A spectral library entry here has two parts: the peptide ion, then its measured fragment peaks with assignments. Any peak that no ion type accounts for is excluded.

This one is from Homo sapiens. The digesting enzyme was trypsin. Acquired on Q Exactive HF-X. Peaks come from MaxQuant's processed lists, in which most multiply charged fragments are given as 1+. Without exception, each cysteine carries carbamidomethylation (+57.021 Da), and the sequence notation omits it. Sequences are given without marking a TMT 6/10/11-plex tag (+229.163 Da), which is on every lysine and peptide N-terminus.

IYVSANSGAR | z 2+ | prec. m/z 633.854
[112.087,2] [R-NH3 immonium]; [136.076,3] [Y immonium]; [158.092,6] [y1-NH3]; [175.119,19] [y1]; [229.130,2] [y2-NH3]; [230.170,43] [cleaved tag];
[286.152,2] [y3-NH3]; [303.178,1] [y3]; [315.259,12] [a1]; [343.254,14] [b1]; [373.185,2] [y4-NH3]; [390.210,2] [y4];
[478.324,1] [a2]; [487.226,2] [y5-NH3]; [506.318,8] [b2]; [575.292,1] [y6]; [605.387,5] [b3]; [645.296,1] [y7-NH3];
[662.322,6] [y7]; [692.420,6] [b4]; [761.391,6] [y8]; [763.455,4] [b5]; [877.500,3] [b6]; [924.455,19] [y9];
[1004.528,1] [b8-NH3]; [1021.557,2] [b8]; [1266.705,100] [prec]
Confidence: firm, 99%

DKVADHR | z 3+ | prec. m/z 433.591
[110.071,42] [H immonium]; [112.087,5] [R-NH3 immonium]; [157.108,4] [y1-H2O]; [158.092,6] [y1-NH3]; [175.119,45] [y1]; [230.170,15] [cleaved tag];
[294.167,8] [y2-H2O]; [295.151,5] [y2-NH3]; [312.178,89] [y2]; [345.197,11] [b1]; [562.828,2] [b6++]; [643.397,5] [int(KVAD)];
[702.455,4] [b2]; [773.528,7] [a3]; [801.523,6] [b3]; [844.566,3] [a4]; [872.561,10] [b4]; [987.588,100] [b5]
Confidence: firm, 99%

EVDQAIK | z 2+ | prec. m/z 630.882
[230.170,60] [cleaved tag]; [331.218,8] [a1]; [359.213,18] [b1]; [376.276,34] [y1]; [430.286,3] [a2]; [458.281,7] [b2];
[489.360,11] [y2]; [560.396,7] [y3]; [573.309,30] [b3]; [671.428,4] [y4-NH3]; [688.456,13] [y4]; [701.368,12] [b4];
[744.410,4] [a5]; [772.404,16] [b5]; [803.485,9] [y5]; [885.487,8] [b6]; [902.551,6] [y6]; [1260.757,100] [prec]
Confidence: firm, 99%